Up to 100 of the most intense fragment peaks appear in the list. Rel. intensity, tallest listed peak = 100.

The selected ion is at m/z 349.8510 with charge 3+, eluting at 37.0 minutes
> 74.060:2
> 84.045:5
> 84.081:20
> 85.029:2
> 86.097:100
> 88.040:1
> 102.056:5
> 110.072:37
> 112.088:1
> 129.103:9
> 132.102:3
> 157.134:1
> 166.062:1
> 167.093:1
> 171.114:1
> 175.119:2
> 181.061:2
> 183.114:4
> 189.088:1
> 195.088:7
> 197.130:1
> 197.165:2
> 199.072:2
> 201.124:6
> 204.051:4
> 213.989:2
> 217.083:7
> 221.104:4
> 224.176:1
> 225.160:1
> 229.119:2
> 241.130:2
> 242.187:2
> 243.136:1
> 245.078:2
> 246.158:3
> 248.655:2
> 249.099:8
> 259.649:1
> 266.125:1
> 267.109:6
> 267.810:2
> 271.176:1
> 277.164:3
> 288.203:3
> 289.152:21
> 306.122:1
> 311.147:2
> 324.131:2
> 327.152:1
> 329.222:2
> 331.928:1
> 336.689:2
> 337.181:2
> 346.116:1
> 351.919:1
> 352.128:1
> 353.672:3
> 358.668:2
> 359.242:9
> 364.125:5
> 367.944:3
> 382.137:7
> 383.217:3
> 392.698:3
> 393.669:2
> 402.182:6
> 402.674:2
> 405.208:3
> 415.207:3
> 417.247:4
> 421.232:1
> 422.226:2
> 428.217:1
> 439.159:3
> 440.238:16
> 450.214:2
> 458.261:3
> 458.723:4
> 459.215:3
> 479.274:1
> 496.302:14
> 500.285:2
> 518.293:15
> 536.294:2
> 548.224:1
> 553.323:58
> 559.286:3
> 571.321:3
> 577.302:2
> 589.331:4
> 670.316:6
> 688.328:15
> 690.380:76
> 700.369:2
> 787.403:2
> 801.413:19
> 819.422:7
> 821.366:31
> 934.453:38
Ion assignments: y_1 +I = 132.102, y_2 +R = 288.203, y_3 +A = 359.242, y_4 +H = 496.302, y_4^2 = 248.655, y_5 +G = 553.323, y_5^2 = 277.164, y_6 +H = 690.380, y_7 +E = 819.422, y_8 +D = 934.453, b_2 +LD = 229.119, b_8^2 = 458.723, y_2-NH3 = 271.176, y_4-NH3 = 479.274, y_5-NH3 = 536.294, y_6-NH3^2 = 337.181, y_7-H2O = 801.413, y_8-NH3^2 = 459.215, b_8-NH3^2 = 450.214, a_2 = 201.124, internal-HG-CO = 167.093, internal-HG = 195.088, internal-DE-CO = 217.083, internal-DE = 245.078, internal-EH-H2O = 249.099, internal-GHA = 266.125, internal-EH = 267.109, internal-EHG-H2O = 306.122, internal-EHG = 324.131, internal-DEH-H2O = 364.125, internal-DEH = 382.137, internal-GHAR = 422.226, internal-DEHG = 439.159, Imm-E-H2O = 84.045, Imm-L/I = 86.097, Imm-D = 88.040, Imm-E = 102.056, Imm-H = 110.072, Imm-R-NH3 = 112.088
Interpretation: LDEHGHARI (confidence 99%)
Modifications: none
Molecular formula: C44H70N16O14
Precursor mass error: +5.2 ppm
Share of listed intensity explained: 65%
Bond coverage: 8 of 8
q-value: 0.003
Protein: G protein-coupled receptor kinase 3 (GRK3, P35626)
Organism: Homo sapiens
Stretches of unproven order: none

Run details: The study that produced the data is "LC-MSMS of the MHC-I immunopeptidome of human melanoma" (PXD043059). The sample is from Homo sapiens. The sample: extract: MHC class I immunoprecipitated peptides. No enzymatic digestion preceded the measurement of these peptides. Data were collected on orbitrap.